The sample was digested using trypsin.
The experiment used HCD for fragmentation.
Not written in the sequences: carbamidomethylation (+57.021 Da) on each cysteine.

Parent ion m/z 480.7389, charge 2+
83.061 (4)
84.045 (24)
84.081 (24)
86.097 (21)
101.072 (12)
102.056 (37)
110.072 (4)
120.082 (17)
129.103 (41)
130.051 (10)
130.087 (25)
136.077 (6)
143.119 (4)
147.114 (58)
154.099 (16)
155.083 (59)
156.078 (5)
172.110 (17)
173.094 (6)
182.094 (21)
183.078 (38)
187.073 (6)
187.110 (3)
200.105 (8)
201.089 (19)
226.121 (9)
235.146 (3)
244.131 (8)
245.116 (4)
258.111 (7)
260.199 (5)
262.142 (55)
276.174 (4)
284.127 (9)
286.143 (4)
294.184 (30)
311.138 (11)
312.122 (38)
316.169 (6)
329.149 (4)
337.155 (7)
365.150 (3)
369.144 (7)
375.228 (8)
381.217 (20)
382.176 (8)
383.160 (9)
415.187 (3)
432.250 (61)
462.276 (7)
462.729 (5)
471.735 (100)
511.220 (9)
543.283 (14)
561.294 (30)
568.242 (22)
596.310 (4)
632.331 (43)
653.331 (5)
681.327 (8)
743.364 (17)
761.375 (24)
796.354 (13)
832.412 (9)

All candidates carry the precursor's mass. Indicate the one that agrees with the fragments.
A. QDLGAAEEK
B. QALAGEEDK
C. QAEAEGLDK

C (QAEAEGLDK).

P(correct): 99%
Peak assignments: y1 +K at 147.114, y2 +D at 262.142, y3 +L at 375.228, y4 +G at 432.250, y5 +E at 561.294, y6 +A at 632.331, y7 +E at 761.375, y8 +A at 832.412, b2 +QA at 200.105, b3 +E at 329.149, y1-H2O at 129.103, y1-NH3 at 130.087, y2-H2O at 244.131, y2-NH3 at 245.116, y5-H2O at 543.283, y7-H2O at 743.364, b2-H2O at 182.094, b2-NH3 at 183.078, b3-H2O at 311.138, b3-NH3 at 312.122, b4-H2O at 382.176, b4-NH3 at 383.160, b5-H2O at 511.220, b6-H2O at 568.242, b7-H2O at 681.327, b8-H2O at 796.354, a1 at 101.072, a2 at 172.110, parent-H2O++ at 471.735, int AE-CO at 173.094, int EG at 187.073, int AE at 201.089, int AEG at 258.111, int GLD at 286.143, int EGLD at 415.187, immonium E-H2O at 84.045, immonium K-NH3 at 84.081, immonium L/I at 86.097, immonium E at 102.056